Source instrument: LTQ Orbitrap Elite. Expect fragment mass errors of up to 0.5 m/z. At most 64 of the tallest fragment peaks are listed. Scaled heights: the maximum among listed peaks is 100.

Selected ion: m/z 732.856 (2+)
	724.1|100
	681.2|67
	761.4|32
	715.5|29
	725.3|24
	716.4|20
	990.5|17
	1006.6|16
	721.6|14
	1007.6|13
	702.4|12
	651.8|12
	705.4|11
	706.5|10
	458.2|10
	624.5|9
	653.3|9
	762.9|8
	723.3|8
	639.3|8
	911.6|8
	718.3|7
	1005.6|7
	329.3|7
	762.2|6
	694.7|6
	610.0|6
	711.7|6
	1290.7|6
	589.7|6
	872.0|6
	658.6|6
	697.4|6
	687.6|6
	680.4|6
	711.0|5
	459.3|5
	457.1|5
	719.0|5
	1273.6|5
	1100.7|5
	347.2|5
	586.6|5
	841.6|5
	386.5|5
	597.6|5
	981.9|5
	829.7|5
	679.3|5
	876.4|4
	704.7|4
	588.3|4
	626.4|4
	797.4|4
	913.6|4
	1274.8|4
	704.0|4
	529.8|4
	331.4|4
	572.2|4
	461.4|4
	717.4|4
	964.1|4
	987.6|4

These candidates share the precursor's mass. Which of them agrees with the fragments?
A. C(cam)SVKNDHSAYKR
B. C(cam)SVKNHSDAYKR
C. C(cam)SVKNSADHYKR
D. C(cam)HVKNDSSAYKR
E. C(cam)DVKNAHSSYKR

Candidate A: C(cam)SVKNDHSAYKR.

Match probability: 0.99
Fragment assignments: 624.5 y5 | 761.4 y6 | 876.4 y7 | 990.5 y8 | 653.3 y11++ | 347.2 b3 | 1290.7 b11 | 1100.7 y9-H2O | 329.3 b3-H2O | 457.1 b4-H2O | 458.2 b4-NH3 | 572.2 b5-NH3 | 1273.6 b11-NH3 | 724.1 p-H2O++ | 762.2 y6 13C